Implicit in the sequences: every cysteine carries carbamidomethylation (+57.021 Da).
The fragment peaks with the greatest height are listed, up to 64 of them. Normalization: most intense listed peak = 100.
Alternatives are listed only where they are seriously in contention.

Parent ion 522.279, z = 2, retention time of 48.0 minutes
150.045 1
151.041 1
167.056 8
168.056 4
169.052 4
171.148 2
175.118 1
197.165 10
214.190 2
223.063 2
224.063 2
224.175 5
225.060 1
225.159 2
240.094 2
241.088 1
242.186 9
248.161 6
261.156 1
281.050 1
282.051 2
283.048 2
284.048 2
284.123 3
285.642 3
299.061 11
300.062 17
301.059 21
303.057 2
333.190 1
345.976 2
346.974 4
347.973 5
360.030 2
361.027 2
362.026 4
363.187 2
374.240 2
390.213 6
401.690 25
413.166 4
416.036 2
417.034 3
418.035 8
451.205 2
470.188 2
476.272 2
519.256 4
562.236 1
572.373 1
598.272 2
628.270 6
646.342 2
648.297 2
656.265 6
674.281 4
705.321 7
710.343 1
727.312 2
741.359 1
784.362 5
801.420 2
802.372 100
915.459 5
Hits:
#1 KIPGEEGWK [high]
Modified residues: none
Molecular formula: C48H74N12O14
Theoretical neutral mass: 1042.5447 Da
Bonds covered: 7 of 8
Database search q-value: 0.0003
Protein: Uncharacterized lipoprotein aq_1262 (aq_1262, O67301)
Position in protein: 385-393
Measured neutral mass: 1042.543 Da
Peak assignments: 214.190 -> a2 | 224.175 -> b2-H2O | 225.159 -> b2-NH3 | 242.186 -> b2 | 284.123 -> internal PGE | 333.190 -> y2 | 390.213 -> y3 | 401.690 -> y7^2 | 413.166 -> internal PGEE | 470.188 -> internal PGEEG | 519.256 -> y4 | 648.297 -> y5 | 656.265 -> internal PGEEGW | 705.321 -> y6 | 784.362 -> y7-H2O | 802.372 -> y7 | 915.459 -> y8

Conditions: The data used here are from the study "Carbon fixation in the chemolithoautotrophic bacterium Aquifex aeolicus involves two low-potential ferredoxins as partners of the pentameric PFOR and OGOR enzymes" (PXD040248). Sampled organism(s): Aquifex aeolicus. Enzyme: trypsin. The instrument in this experiment was Q Exactive; ions were fragmented by HCD.